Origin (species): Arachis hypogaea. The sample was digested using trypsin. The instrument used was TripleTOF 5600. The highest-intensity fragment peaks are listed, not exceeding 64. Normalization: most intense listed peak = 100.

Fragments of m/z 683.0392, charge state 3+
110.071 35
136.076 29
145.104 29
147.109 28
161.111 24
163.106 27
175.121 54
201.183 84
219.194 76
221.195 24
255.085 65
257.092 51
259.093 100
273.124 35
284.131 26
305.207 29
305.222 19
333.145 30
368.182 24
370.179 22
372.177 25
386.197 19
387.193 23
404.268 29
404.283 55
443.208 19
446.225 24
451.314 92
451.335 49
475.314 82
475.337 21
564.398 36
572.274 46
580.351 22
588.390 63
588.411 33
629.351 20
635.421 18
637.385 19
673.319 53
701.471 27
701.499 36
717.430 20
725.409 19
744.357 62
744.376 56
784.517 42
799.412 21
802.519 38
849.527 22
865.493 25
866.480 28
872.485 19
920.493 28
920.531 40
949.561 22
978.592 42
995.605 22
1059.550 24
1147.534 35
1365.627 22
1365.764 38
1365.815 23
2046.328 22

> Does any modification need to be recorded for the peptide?
Yes, it bears an iTRAQ 8-plex tag on the N-terminus.

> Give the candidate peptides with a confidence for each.
(itraq8)-VAILTVSDTVATGAGPDR (confidence 0.99)

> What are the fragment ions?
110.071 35 none
136.076 29 none
145.104 29 none
147.109 28 none
161.111 24 none
163.106 27 none
175.121 54 y1
201.183 84 none
219.194 76 none
221.195 24 none
255.085 65 none
257.092 51 none
259.093 100 none
273.124 35 y2-NH3
284.131 26 none
305.207 29 none
305.222 19 none
333.145 30 none
368.182 24 none
370.179 22 y3-NH3
372.177 25 none
386.197 19 none
387.193 23 y3
404.268 29 none
404.283 55 b1
443.208 19 none
446.225 24 none
451.314 92 none
451.335 49 none
475.314 82 b2
475.337 21 none
564.398 36 none
572.274 46 y6
580.351 22 none
588.390 63 none
588.411 33 b3
629.351 20 none
635.421 18 none
637.385 19 none
673.319 53 y7
701.471 27 none
701.499 36 b4
717.430 20 none
725.409 19 none
744.357 62 y8
744.376 56 none
784.517 42 b5-H2O
799.412 21 none
802.519 38 b5
849.527 22 none
865.493 25 none
866.480 28 none
872.485 19 none
920.493 28 none
920.531 40 none
949.561 22 none
978.592 42 none
995.605 22 none
1059.550 24 none
1147.534 35 none
1365.627 22 none
1365.764 38 none
1365.815 23 none
2046.328 22 none

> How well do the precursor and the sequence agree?
That is an error of -14.9 ppm, since the calculated m/z is 683.0494.

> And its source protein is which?
Molybdopterin biosynthesis protein CNX1 (Ahy_A07g031584, A0A445C4E8), residues 489 to 506; the same sequence is also encoded elsewhere (other genes: 1).

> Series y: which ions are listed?
y1, y3, y6, y7 and y8.

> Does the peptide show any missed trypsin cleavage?
None were missed.